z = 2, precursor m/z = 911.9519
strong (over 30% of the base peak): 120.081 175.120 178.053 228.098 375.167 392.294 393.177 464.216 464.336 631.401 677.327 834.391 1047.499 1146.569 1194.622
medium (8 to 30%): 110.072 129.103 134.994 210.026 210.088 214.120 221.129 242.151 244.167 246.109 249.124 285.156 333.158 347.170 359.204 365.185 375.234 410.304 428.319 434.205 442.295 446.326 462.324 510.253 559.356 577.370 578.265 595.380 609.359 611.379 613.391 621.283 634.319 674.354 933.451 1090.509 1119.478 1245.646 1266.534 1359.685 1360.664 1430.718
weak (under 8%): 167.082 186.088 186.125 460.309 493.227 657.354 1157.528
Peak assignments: 120.08: immonium F; 175.12: y1; 186.09: int. AN; 186.13: int. NV-CO; 214.12: int. NV; 221.13: int. TF-CO; 228.10: b2-H2O; 246.11: b2; 249.12: int. TF; 285.16: int. ANV; 333.16: int. FAN; 365.19: a3; 375.17: b3-H2O; 375.23: y3; 393.18: b3; 434.21: int. TFAN; 464.22: b4; 578.27: b5; 674.35: y6; 677.33: b6; 834.39: y7; 933.45: y8; 1047.50: y9; 1146.57: y10; 1245.65: y11; 1359.69: y12; 1430.72: y13
Matches: {"(carb)-TTFANVVNVC(cam)GNQSIR": "99%"}
Modified residues: carbamylation on the N-terminus and carbamidomethylation on C10; Elemental formula: C75H123N25O26S; Monoisotopic mass: 1821.8792 Da; Protein's organism: Homo sapiens; Neutral mass: 1821.889 Da

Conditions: The sample material stems from Homo sapiens. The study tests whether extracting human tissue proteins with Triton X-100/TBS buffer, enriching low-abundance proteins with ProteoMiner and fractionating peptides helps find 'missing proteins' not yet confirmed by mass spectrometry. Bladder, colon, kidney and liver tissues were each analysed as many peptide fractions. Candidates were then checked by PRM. Experimental condition: material: colon tissue; method: LC-MS/MS, Q Exactive HF. The digesting enzyme was trypsin. Method used for fragmentation: HCD.